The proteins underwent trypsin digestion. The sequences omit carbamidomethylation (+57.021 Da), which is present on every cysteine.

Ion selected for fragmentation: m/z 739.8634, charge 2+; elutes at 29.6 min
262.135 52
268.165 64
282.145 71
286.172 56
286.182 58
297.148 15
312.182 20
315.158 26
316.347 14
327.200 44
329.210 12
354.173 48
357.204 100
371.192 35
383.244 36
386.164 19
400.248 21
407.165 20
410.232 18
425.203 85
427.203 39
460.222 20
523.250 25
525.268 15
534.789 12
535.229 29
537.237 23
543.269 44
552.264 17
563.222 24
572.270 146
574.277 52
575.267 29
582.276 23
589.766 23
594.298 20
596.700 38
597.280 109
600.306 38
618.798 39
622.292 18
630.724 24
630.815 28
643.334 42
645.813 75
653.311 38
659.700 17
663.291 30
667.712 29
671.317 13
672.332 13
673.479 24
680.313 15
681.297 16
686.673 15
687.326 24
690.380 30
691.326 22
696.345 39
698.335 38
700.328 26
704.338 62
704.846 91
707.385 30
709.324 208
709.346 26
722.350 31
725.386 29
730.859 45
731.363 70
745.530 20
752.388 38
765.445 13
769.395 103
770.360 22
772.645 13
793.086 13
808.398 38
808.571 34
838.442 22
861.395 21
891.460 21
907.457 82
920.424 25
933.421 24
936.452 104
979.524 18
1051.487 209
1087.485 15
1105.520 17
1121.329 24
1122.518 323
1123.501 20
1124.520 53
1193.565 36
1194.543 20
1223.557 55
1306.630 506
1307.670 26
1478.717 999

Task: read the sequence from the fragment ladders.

Precursor: m/z 739.8634; charge: 2+; neutral mass: 1477.712 Da.

y series from the C-terminal end, starting value H2O + H+ (19.018):
y2 262.135: +243.117 = a gap (could be D + K, or G + W, or R + S, in either order)
y3 425.203: +163.068 = Y
y4 572.270: +147.067 = F
y5 709.324: +137.054 = H
y6 808.398: +99.074 = V
y7 936.452: +128.054 = Q
y8 1051.487: +115.035 = D
y9 1122.518: +71.031 = A
y10 1193.565: +71.047 = A
y11 1306.630: +113.065 = L/I
Intact peptide (MH+) less the final y ion: 172.09 = a gap (could be A + T, in either order)

b series, read from the N-terminus, beginning at a proton (1.007):
b? 286.172: +285.165 = a gap (could be V + W, in either order)
b? 357.204: +71.032 = A
b? 543.269: +186.065 = a gap (could be W, or A + D, or E + G, in either order)
b? 907.457: +364.188 = unidentified residues

From these steps alone: (172.09 Da)LAADQVHFY(243.117 Da). Read L as L or I.

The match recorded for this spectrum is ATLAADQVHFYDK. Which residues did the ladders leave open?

Gap 172.09 -> AT (172.085)
Gap 243.117 -> DK (243.122)
The whole peptide comes to 1477.720 Da, against 1477.712 measured.

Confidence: secure, 99%
Fragment annotation: y2 (262.14), b3-18 (268.17), b3 (286.17), b4 (357.20), internal-LAAD (371.19), internal-AADQ (386.16), b5-18 (410.23), y3 (425.20), y7-17^2 (460.22), b6-18 (525.27), b6 (543.27), internal-HFYD (563.22), y4 (572.27), y10^2 (597.28), b11-18^2 (600.31), b7-18 (653.31), y5-18 (691.33), y12^2 (704.34), y5 (709.32), precursor-18^2 (730.86), precursor-17^2 (731.36), b8-18 (752.39), y6 (808.40), b9 (907.46), y7 (936.45), y8 (1051.49), y9 (1122.52), y10 (1193.57), y11 (1306.63), precursor (1478.72)